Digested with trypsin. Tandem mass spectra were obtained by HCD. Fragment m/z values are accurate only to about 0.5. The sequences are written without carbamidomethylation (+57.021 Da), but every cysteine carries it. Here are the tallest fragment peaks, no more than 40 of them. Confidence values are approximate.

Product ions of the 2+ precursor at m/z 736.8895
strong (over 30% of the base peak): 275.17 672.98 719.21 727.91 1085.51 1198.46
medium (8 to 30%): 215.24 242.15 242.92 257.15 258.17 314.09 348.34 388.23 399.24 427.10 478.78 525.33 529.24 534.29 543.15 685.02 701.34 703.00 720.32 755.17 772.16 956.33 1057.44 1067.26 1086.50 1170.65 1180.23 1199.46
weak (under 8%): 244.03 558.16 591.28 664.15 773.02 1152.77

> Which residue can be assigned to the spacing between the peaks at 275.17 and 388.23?
Delta = 113.06; match: leucine or isoleucine (L/I) (residue mass 113.08).

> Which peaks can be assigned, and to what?
275.17 y2 +KK, 388.23 y3 +I, 701.34 y6 +PSE, 558.16 y10++, 772.16 b7, 956.33 b9 +PS, 478.78 b9++, 1085.51 b10 +E, 543.15 b10++, 1198.46 b11 +I, 257.15 y2-H2O, 755.17 b7-NH3, 1057.44 a10, 727.91 p-H2O++, 1086.50 b10 isotope, 1199.46 b11 isotope

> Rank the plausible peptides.
ELDRNGSPSEIKK, high